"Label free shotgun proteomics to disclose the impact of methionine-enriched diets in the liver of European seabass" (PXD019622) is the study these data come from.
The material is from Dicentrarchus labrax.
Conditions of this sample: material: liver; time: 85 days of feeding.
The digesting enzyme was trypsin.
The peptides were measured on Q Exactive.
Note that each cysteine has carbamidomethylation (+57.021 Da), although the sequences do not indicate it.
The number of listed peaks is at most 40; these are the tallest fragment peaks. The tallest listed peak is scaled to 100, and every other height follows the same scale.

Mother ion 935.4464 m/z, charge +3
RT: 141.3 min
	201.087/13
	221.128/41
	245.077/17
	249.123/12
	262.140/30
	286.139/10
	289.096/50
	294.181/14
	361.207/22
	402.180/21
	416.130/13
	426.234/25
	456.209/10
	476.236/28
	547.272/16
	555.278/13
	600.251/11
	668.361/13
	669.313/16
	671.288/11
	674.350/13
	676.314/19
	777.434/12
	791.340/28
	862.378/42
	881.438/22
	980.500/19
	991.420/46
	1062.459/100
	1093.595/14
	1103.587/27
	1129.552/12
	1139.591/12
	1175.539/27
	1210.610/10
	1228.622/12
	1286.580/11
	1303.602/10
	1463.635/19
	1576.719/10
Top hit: TFPTINPATGEVICQIAEADEADVDK - 0.99
Modifications: only the fixed ones
Molecular formula: C120H190N30O45S
Precursor error: -1.7 ppm
Intensity explained: 79%
Protein: aldehyde dehydrogenase (NAD(+)) (LOC127367446, A0A8C4I7D7)
Observed mass: 2803.317 Da
Order not fixed by the main ion series: T1-F2, P3-N6, P7-E11, D25-K26
Assignments: [(201.087, "AE internal"), (221.128, "a2"), (245.077, "DE internal"), (249.123, "b2"), (262.140, "y2"), (286.139, "GEV internal"), (289.096, "CQ internal"), (361.207, "y3"), (402.180, "ICQ internal"), (426.234, "PTIN internal"), (456.209, "PATGE internal"), (476.236, "y4"), (547.272, "y5"), (555.278, "PATGEV internal"), (674.350, "b6"), (676.314, "y6"), (791.340, "y7"), (862.378, "y8"), (991.420, "y9"), (1062.459, "y10"), (1129.552, "b11"), (1175.539, "y11"), (1210.610, "b12-H2O"), (1228.622, "b12"), (1286.580, "y12-NH3"), (1303.602, "y12"), (1463.635, "y13"), (1576.719, "y14")]